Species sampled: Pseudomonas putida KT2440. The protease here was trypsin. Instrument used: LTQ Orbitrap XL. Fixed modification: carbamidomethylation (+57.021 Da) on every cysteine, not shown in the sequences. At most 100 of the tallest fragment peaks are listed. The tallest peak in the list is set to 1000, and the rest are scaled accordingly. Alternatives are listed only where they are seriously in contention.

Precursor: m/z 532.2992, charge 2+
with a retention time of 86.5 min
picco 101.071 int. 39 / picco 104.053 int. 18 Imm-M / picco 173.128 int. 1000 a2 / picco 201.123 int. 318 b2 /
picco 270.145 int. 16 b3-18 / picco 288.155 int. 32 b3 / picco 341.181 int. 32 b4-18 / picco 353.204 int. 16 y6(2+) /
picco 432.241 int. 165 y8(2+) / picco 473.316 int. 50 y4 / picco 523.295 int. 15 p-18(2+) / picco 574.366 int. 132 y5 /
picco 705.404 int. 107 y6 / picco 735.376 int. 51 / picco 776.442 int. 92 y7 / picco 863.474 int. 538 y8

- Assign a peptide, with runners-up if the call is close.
  TVSAMTGLRK
Estimated confidence: 99%

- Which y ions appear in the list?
  y4, y5, y6, y7 and y8.

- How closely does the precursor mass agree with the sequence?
  Error -1.6 ppm vs. calculated m/z 532.3001.